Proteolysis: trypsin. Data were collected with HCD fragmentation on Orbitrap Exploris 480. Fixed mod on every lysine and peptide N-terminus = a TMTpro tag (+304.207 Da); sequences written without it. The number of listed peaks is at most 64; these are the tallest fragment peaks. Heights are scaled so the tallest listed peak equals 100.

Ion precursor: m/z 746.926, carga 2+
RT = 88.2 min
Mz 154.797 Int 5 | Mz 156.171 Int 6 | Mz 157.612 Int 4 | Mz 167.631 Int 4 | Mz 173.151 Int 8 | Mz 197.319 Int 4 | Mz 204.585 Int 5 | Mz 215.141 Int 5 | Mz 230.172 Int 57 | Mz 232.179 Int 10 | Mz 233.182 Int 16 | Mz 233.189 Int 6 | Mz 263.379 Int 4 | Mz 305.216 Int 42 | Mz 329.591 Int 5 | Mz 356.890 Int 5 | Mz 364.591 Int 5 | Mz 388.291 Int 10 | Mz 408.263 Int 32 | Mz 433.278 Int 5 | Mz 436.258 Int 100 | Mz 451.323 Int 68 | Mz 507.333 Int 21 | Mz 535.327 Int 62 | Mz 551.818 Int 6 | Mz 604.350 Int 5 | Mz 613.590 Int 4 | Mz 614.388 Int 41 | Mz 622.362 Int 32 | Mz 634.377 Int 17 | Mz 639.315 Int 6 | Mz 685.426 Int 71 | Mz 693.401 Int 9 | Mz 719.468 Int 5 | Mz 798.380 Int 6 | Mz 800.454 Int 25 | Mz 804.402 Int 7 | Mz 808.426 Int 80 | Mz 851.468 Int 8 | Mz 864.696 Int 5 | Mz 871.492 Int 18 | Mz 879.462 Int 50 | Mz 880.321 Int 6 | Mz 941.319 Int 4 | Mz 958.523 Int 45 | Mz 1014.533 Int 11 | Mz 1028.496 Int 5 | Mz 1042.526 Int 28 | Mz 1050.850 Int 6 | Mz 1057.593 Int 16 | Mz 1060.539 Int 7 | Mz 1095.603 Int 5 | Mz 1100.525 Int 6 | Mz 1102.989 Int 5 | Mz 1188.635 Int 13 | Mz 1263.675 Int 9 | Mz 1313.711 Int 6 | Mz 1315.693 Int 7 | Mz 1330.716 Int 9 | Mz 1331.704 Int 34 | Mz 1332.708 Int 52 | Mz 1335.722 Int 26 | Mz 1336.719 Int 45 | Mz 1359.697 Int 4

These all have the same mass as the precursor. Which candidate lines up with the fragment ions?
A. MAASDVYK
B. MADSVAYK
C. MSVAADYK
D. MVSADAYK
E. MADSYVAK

Option D. Series b and y, matched ions: 6 for A, 8 for B, 10 for C, 14 for D and 4 for E.

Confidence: confident, 99%
What each peak is: 305.216 intact tag, 408.263 a1, 436.258 b1, 451.323 y1, 507.333 a2, 535.327 b2, 604.350 b3-18, 614.388 y2, 622.362 b3, 685.426 y3, 693.401 b4, 800.454 y4, 808.426 b5, 851.468 a6, 871.492 y5, 879.462 b6, 958.523 y6, 1014.533 a7, 1042.526 b7, 1057.593 y7